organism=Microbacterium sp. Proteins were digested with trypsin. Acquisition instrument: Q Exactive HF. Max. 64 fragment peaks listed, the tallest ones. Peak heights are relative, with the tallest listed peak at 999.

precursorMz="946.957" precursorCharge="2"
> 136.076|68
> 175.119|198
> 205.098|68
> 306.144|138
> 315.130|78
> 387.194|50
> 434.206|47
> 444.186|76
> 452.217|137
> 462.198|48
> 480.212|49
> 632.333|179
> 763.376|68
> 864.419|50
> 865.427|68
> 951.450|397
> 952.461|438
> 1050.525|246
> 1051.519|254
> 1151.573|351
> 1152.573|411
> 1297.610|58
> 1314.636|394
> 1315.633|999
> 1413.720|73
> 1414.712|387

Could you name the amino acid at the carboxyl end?
Arginine, written R.

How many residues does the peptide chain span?
Peptide length = 18 residues.

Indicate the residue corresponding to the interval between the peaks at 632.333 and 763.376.
The gap comes to 131.043. The residue that fits is methionine (M), residue mass 131.040.

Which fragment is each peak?
952.461 y9 isotope, 1152.573 y11 isotope, 951.450 y9, 1314.636 y12, 1151.573 y11, 1051.519 y10 isotope, 1050.525 y10, 175.119 y1, 632.333 y6, 306.144 int(TGF), 452.217 a5, 315.130 b4-H2O, 1413.720 y13, 205.098 int(GF), 136.076 immonium Y, 763.376 y7, 1297.610 y12-NH3, 864.419 y8, 480.212 b5, 462.198 b5-H2O

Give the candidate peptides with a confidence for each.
{"SSTGFVYTVSTMGITGER": "confident, 99%"}

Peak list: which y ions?
y1, y6, y7, y8, y9, y10, y11, y12 and y13.

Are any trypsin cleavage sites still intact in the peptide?
No missed cleavages.